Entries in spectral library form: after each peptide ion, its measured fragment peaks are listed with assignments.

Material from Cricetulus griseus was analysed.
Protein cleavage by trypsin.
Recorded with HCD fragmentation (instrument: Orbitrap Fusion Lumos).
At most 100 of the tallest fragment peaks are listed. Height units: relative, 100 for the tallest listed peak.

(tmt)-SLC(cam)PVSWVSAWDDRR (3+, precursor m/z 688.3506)
120.081 7
133.043 9 Imm-C(cam)
158.093 4 y1-NH3
159.092 53 Imm-W
166.114 40 y2++
169.134 17 int(PV-CO)
173.150 5
175.119 41 y1
178.259 13
178.265 5
197.129 4 int(PV)
223.627 17 y3++
230.171 75 tag ion
242.150 7
246.124 5 int(SW-CO)
248.181 21
262.152 4
266.150 7 int(PVS-H2O)
271.188 4
274.120 7 int(SW)
284.161 8 int(PVS)
290.146 5
295.663 9
313.210 5 y2-H2O
314.194 9 y2-NH3
315.260 15
317.203 13 b1
331.221 18 y2
339.204 12
343.255 22
357.159 5 int(C(cam)PV)
367.199 11
376.277 19
379.726 4
402.292 6 a2
411.210 9
428.236 5 y3-H2O
429.221 7 y3-NH3
430.287 31 b2
437.239 6
446.247 6 y3
447.313 13
453.215 5 y7++
456.339 15
473.329 5
495.257 4
499.309 14
528.335 4
562.323 16 a3
562.356 22
569.423 7
579.326 27
590.318 100 b3
617.300 5
642.378 11
677.383 4
678.385 4
694.352 11
730.328 6 y5-NH3
731.313 6
737.366 5 y12++
749.321 5
758.444 15 a5
765.389 33
778.388 5
786.439 25 b5
801.366 4 y6-NH3
806.425 5
807.428 9
813.492 13
814.496 16
845.390 8
845.474 8 a6
855.460 20 b6-H2O
864.458 27
869.401 6
869.483 4
873.471 36 b6
887.413 6 y7-H2O
888.398 15 y7-NH3
905.423 5 y7
920.512 8
930.492 4
944.456 6
953.460 6
975.493 7
987.466 8 y8-NH3
992.516 11
1031.554 6 a7
1032.582 4
1033.595 14
1041.538 5 b7-H2O
1059.550 6 b7
1146.680 5
1173.547 4 y9-NH3
1217.716 7
1218.720 10
1220.725 10
1221.724 14
1260.577 7 y10-NH3
Confidence in the match: high, 99%

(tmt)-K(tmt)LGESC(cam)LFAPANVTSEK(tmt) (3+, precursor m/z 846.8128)
120.081 19 Imm-F
136.076 4
141.102 11 int(AP-CO)
169.097 21 int(AP)
173.150 8
175.119 7
176.160 4
178.256 5
178.263 27
186.088 4 int(AN)
186.124 8
186.153 5
188.160 5
226.119 4
230.170 95 tag ion
232.140 4
240.134 4 int(APA)
248.181 34
283.140 37 int(PAN)
294.218 4 b1++
313.244 4
354.178 6 int(APAN)
354.214 11
376.277 53 y1
382.209 8 int(PANV)
429.794 7
443.792 17 b4++
447.313 5
473.311 5
474.765 4
487.309 17 b5++
495.822 5
505.319 20 y2
521.820 18
530.361 7
544.322 5
552.824 4
553.327 87
558.317 9 b6-H2O++
559.434 5 a1
562.287 5
567.324 100 b6++
568.009 4
578.361 11
578.863 14
587.429 19 b1
592.351 49 y3
609.868 38
610.370 45
615.403 5
623.866 58 b7++
624.367 75 b7++ 13C
649.373 4
663.333 4
672.427 5
675.374 10
675.908 4
683.403 20
683.904 20
693.399 73 y4
697.401 29 b8++
697.902 45 b8++ 13C
700.514 7 b2
703.338 10
719.423 5
732.919 16 b9++
733.420 22 b9++ 13C
757.534 4 b3
792.467 17 y5
802.458 4
851.510 14
858.583 6 a4
886.577 11 b4
889.487 5 y6-NH3
906.510 24 y6
937.548 9
951.526 4
973.610 8 b5
977.546 13 y7
988.517 5
1042.630 6
1056.589 4 y8-H2O
1057.581 5 y8-NH3
1074.600 44 y8
1105.645 14 a6
1133.640 19 b6
1145.637 9 y9
1218.729 14 a7
1219.733 15 a7 13C
1239.672 4
1246.726 15 b7
1247.728 17 b7 13C
1292.705 5 y10
1365.796 9 a8
1366.800 14 a8 13C
1393.793 14 b8
1394.797 24
1437.837 5
1464.828 6 b9
1465.836 12
Confidence in the match: high, 99%

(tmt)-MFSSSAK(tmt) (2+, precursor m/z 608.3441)
120.081 1 Imm-F
136.076 2
155.126 2
156.123 1
157.133 2
158.092 1
173.150 6
175.119 5
175.156 4
176.160 4
178.257 3
178.264 8
186.153 5
188.160 7
222.157 1
229.167 2
230.170 100 tag ion
245.125 2
248.181 14
303.223 2
313.244 2
331.219 5
333.216 20 a1
344.214 1
361.212 30 b1
376.277 24 y1
420.220 13
420.287 2
447.313 12 y2
459.240 5
465.295 1
466.286 2
477.324 1
480.285 7 a2
494.282 9
508.280 17 b2
534.346 12 y3
535.248 2
557.346 2
559.354 1
559.855 2
565.361 1
567.317 4 a3
577.302 1 b3-H2O
579.372 3
585.709 2
593.339 2
595.041 2
595.312 13 b3
599.339 4 p-H2O++
621.378 14 y4
648.332 2
654.349 4 a4
663.389 2
664.334 3 b4-H2O
671.078 2
682.344 12 b4
690.399 1 y5-H2O
697.353 2
699.356 1
701.360 2
708.410 24 y5
741.382 5 a5
751.365 5 b5-H2O
758.440 3
759.109 1
769.376 14 b5
812.418 3 a6
822.402 3 b6-H2O
832.495 1
834.001 2
837.467 2 y6-H2O
840.413 10 b6
855.479 32 y6
858.424 8
899.430 2
903.431 2
907.445 2
919.486 2
961.578 2
962.579 2
968.506 1
972.585 1
986.519 17
1028.531 1
1030.531 1
1039.546 3
1040.535 2
1041.541 4
1043.548 6
1057.555 45
1057.628 3
1059.556 44
1059.631 3
1060.635 3
1061.563 61
1118.702 2
1144.597 6
1214.747 2
1215.755 3
Confidence in the match: high, 99%